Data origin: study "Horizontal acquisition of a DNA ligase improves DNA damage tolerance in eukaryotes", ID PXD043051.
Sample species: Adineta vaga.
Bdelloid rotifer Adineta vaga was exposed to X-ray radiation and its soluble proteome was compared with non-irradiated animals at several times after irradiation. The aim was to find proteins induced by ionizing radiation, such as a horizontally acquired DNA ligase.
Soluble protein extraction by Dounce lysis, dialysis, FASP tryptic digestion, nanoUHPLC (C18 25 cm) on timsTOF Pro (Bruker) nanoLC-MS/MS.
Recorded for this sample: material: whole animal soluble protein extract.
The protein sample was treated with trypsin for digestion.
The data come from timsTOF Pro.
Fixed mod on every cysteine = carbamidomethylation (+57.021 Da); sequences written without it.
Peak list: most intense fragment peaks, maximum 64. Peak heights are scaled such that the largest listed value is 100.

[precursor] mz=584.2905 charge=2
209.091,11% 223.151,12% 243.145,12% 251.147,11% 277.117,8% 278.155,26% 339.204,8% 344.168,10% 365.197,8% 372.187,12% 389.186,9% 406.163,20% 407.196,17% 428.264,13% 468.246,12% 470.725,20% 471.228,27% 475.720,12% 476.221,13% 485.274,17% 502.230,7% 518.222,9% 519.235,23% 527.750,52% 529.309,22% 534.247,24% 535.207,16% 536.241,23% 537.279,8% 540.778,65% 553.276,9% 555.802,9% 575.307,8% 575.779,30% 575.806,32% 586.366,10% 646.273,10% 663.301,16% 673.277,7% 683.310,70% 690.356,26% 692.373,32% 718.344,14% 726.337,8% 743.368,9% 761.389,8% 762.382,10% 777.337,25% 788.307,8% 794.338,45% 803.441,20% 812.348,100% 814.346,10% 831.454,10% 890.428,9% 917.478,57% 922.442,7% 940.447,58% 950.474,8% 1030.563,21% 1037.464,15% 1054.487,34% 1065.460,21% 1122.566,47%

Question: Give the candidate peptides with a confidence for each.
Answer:
  LNKEFEEMK (99%)

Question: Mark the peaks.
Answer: y2 278.16 | y3 407.20 | y4 536.24 | y5 683.31 | y6 812.35 | y7 940.45 | y7 2+ 470.73 | y8 1054.49 | y8 2+ 527.75 | b4 485.27 | b6 761.39 | b7 890.43 | y3-H2O 389.19 | y6-H2O 794.34 | y7-H2O 922.44 | y8-NH3 1037.46 | y8-NH3 2+ 519.24 | b3-NH3 339.20 | b4-NH3 468.25 | b6-H2O 743.37 | b6-H2O 2+ 372.19 | b8-H2O 2+ 502.23 | p-NH3 2+ 575.78 | int. NK 243.15 | int. EF 277.12 | int. EFE 406.16 | int. EFEE 535.21

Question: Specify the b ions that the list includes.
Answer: b4, b6 and b7.

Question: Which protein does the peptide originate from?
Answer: Coiled-coil domain-containing protein 151 (EDS130_LOCUS13410, A0A814A8K1, Adineta ricciae), residues 369 to 377 (not unique: other genes encoding it, 2).

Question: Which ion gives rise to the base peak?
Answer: What appears at m/z 812.348 is y6, namely the last 6 residues (EFEEMK), charge 1+.